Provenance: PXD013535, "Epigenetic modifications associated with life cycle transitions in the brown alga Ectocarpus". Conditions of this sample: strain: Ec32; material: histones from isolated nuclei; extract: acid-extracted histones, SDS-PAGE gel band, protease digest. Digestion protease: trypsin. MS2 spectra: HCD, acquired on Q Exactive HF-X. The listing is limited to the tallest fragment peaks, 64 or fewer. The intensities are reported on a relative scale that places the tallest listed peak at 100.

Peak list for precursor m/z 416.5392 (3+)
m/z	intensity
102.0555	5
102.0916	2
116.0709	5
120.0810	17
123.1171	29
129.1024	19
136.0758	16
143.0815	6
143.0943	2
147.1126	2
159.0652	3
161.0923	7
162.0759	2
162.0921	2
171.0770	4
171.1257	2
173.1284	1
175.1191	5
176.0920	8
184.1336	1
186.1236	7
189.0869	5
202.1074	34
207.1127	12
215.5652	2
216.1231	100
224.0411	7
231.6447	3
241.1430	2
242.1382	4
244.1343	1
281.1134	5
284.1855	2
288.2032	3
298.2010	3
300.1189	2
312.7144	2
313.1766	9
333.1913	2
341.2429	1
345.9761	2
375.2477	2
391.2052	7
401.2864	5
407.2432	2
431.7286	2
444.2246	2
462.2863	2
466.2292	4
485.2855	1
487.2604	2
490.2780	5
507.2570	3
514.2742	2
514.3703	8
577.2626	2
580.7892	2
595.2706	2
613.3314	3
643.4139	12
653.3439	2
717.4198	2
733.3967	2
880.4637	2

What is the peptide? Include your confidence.
1. SFRVYEGKFD (near certain)

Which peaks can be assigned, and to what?
120.0810,F immonium
136.0758,Y immonium
207.1127,a(2)
391.2052,b(3)
281.1134,y(2)
490.2780,b(4)
102.0555,E immonium
466.2292,y(4)
507.2570,y(8)^2+
580.7892,y(9)^2+
653.3439,b(5)
577.2626,y(5)-18
595.2706,y(5)